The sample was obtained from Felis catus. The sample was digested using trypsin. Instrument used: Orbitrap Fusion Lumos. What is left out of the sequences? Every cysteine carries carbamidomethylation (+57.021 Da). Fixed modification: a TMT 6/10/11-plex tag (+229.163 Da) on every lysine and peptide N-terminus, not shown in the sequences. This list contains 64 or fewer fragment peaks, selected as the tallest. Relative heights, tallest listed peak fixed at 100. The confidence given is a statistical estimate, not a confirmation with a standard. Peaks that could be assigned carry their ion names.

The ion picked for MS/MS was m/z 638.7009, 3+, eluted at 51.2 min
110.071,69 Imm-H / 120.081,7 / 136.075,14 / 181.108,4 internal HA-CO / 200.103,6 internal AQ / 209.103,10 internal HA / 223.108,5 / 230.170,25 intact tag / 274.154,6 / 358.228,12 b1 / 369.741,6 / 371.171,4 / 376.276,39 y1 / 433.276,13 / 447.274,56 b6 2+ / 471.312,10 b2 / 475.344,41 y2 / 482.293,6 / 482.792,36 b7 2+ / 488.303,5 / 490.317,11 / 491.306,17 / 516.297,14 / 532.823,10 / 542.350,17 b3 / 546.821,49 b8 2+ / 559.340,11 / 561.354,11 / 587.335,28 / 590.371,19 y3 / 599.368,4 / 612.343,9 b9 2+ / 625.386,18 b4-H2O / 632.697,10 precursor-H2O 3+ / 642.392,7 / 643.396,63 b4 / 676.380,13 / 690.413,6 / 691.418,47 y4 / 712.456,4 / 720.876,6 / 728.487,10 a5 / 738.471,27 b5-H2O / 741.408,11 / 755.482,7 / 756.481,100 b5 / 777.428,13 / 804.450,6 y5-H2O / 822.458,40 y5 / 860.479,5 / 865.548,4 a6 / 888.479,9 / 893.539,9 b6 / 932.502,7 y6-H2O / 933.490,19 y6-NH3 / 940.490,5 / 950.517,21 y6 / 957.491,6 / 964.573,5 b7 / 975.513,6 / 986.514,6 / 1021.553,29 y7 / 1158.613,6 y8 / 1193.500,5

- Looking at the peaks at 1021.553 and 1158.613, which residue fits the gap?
  Gap of 137.060 observed, consistent with residue mass 137.059 for histidine (H).

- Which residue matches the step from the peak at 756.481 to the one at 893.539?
  Observed difference: 137.058. Matching residue: histidine (H). Residue mass: 137.059.

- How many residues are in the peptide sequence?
  It has 13 residues.

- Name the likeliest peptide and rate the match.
  QIATLHAQMTDVK
Estimated confidence: secure, 99%
Other candidates: none
Apparently also in the isolation window: TGQAPGFSYTDANK, 3+, precursor 639.00. Ions: 490.32 y2; 516.30 b3; 561.35 y3; 587.34 b4; 676.38 y4; 741.41 b6; 777.43 y5; 888.48 b7; 940.49 y6; 975.51 b8